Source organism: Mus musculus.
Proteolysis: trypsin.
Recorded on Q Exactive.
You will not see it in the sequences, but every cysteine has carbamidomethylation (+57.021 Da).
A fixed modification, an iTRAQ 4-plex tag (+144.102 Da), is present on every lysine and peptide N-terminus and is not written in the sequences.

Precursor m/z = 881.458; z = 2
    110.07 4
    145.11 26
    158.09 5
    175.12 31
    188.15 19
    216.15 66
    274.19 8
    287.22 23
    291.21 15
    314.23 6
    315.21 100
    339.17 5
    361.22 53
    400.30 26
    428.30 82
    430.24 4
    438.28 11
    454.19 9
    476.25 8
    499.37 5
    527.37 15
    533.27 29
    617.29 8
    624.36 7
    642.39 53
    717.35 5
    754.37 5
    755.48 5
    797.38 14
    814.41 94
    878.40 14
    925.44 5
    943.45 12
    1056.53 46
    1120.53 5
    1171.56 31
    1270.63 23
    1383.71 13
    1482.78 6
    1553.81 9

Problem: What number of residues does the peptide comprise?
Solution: Residue count: 15.

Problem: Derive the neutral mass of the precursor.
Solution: 1760.901 Da, which is the difference m/z − 1.00728 multiplied by 2.

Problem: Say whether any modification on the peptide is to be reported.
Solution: Yes. Modification(s): oxidation on M11.

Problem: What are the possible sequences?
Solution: AVLVDLEPGTM(ox)DSVR (98%)

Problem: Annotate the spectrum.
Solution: 145.11 is cleaved tag; 158.09 is y1-NH3; 175.12 is y1; 188.15 is a1; 216.15 is b1; 274.19 is y2; 287.22 is a2; 315.21 is b2; 361.22 is y3; 400.30 is a3; 428.30 is b3; 476.25 is y4; 499.37 is a4; 527.37 is b4; 642.39 is b5; 717.35 is y7-CH4SO; 755.48 is b6; 814.41 is y8-CH4SO; 878.40 is y8; 943.45 is y9-CH4SO; 1056.53 is y10-CH4SO; 1120.53 is y10; 1171.56 is y11-CH4SO; 1270.63 is y12-CH4SO; 1383.71 is y13-CH4SO; 1482.78 is y14-CH4SO

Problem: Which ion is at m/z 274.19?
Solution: Ion: y2. m/z: 274.19. Corresponds to the last 2 residues (VR), charge 1+.

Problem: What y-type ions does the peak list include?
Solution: y1, y2, y3, y4, y8 and y10.

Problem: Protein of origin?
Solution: Tubulin beta-4A chain (Tubb4a, Q9D6F9), residues 63 to 77; the same sequence is also encoded elsewhere (other genes: 1).

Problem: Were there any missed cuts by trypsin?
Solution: Zero.